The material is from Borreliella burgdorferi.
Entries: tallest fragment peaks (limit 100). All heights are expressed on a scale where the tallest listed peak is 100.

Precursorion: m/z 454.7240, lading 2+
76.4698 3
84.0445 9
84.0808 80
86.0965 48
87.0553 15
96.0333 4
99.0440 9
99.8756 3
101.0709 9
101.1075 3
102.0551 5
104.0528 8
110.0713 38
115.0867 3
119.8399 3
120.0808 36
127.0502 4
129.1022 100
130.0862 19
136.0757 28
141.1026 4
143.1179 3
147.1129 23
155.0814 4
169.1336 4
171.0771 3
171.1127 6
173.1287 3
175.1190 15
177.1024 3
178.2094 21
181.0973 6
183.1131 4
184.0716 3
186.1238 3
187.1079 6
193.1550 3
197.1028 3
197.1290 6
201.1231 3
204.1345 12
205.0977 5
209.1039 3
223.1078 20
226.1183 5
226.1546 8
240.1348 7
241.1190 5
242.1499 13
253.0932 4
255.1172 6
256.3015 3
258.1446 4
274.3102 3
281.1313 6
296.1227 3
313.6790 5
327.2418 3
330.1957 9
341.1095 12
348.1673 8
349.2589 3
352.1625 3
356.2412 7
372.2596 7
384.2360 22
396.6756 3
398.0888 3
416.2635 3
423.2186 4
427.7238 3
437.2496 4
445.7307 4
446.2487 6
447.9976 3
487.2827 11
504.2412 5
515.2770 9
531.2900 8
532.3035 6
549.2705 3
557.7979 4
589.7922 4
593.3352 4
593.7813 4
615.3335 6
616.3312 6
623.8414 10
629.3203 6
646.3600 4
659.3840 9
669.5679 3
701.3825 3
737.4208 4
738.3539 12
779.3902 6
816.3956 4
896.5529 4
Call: unknown
Precursor neutral mass: 907.433 Da